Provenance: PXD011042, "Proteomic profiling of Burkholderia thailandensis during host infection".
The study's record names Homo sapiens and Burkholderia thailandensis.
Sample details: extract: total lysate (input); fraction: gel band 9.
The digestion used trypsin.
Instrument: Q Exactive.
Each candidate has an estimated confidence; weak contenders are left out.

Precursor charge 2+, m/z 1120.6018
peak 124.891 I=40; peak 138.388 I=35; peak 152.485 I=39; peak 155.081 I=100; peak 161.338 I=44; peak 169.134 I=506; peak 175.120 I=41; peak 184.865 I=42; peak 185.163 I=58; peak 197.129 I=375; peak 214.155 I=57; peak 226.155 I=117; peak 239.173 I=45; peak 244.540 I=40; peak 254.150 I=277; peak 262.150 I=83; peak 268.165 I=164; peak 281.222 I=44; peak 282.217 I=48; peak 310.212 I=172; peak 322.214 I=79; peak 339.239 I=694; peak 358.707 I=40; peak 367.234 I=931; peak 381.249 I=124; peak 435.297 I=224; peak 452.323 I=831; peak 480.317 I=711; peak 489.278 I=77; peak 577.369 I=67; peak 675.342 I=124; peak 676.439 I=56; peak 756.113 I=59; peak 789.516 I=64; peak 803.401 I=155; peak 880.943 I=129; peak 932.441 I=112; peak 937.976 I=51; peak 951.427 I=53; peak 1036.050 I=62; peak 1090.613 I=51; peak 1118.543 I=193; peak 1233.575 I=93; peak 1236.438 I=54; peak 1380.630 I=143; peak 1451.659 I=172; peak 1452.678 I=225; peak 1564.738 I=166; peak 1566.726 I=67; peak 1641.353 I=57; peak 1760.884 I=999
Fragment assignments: y(16) (1760.884); b(4) (367.234); a(5) (452.323); b(5) (480.317); a(4) (339.239); PV-CO internal (169.134); PV internal (197.129); GPV internal (254.150); y(10) (1118.543); PVI internal (310.212); y(13) (1451.659); b(3) (268.165); y(7) (803.401); y(12) (1380.630); y(16)^2+ (880.943); y(6) (675.342); PVLA internal (381.249); y(8) (932.441); GP internal (155.081); y(11) (1233.575); y(2) (262.150); y(4) (489.278); b(6) (577.369); b(8) (789.516); b(7) (676.439); y(1) (175.120)
Best candidate: LGPVIPVLAFDSVEQGEQVSR [very high, 99%]
Modifications: none
Error: +1.9 ppm
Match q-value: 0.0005
Taxon: Burkholderia thailandensis